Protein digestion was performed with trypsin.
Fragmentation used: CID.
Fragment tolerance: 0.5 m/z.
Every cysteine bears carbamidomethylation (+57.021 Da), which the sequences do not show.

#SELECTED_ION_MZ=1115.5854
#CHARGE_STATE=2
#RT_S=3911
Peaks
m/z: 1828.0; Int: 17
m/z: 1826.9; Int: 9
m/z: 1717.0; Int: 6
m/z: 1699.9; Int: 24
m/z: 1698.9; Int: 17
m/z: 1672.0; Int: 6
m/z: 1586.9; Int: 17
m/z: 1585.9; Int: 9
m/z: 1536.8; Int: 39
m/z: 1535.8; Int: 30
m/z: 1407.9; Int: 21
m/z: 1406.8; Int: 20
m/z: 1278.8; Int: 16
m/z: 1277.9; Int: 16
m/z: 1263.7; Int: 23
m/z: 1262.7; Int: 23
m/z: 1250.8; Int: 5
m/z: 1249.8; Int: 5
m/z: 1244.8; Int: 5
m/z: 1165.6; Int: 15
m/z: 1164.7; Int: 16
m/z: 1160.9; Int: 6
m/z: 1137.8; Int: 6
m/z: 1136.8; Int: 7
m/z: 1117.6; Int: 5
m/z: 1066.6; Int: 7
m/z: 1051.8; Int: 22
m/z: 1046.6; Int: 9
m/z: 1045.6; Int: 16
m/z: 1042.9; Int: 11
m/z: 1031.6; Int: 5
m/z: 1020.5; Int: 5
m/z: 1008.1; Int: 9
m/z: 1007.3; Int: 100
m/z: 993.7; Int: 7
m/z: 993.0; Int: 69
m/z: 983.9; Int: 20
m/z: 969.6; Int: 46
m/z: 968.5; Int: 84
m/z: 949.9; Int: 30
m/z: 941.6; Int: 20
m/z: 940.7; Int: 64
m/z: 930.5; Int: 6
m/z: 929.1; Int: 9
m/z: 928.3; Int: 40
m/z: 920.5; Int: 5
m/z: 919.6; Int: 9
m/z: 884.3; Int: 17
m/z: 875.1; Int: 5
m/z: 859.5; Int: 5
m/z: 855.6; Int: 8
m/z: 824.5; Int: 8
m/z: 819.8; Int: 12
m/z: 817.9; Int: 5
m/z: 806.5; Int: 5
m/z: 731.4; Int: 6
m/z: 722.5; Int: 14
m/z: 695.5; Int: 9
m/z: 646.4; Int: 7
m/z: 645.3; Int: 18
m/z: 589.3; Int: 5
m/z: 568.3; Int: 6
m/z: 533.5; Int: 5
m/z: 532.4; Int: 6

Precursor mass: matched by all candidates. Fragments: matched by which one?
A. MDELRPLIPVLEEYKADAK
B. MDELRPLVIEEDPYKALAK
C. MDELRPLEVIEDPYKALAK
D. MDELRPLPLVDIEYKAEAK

A = MDELRPLIPVLEEYKADAK.

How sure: high, 99%
Ions assigned:
532.4 y5
695.5 y6
824.5 y7
1066.6 y9
1165.6 y10
1262.7 y11
1585.9 y14
928.3 y16^2
993.0 y17^2
645.3 b5
855.6 b7
968.5 b8
1164.7 b10
1277.9 b11
1406.8 b12
1535.8 b13
1698.9 b14
1826.9 b15
949.9 b16^2
1007.3 b17^2
806.5 y7-H2O
1244.8 y11-H2O
1249.8 a11
646.4 b5+i
969.6 b8+i
1263.7 y11+i
1407.9 b12+i